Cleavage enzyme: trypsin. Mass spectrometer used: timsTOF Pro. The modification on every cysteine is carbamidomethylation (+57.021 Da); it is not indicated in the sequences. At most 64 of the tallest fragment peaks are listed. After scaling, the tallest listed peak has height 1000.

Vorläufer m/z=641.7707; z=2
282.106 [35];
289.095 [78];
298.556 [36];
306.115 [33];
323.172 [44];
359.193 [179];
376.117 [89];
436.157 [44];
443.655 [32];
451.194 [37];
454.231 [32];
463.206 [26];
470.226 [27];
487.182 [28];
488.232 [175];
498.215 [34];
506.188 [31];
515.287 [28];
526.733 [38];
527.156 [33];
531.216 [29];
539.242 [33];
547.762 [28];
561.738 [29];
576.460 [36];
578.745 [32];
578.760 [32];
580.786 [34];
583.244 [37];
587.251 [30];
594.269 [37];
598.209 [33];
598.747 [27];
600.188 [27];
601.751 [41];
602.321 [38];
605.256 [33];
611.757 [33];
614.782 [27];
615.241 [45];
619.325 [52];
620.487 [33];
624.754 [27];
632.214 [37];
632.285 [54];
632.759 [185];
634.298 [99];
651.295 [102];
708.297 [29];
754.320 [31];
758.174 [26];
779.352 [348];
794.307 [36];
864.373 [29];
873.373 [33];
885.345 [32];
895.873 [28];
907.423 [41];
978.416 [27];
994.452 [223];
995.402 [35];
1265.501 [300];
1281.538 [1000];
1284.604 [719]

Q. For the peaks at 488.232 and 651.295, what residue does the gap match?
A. It works out to 163.063, which fits tyrosine (Y) (residue mass 163.063).

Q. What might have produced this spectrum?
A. CQSQGAYEPDK (confidence 99%)

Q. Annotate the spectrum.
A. [(359.193, "y3"), (488.232, "y4"), (651.295, "y5"), (779.352, "y7"), (994.452, "y9"), (289.095, "b2"), (470.226, "y4-H2O"), (632.759, "precursor-H2O^2")]

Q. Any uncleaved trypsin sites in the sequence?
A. There are none.

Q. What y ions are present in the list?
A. y3, y4, y5, y7 and y9.

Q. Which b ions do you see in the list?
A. b2.

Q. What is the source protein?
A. Autophagy-related protein 22 (ATG22, P25568), residues 189 to 199.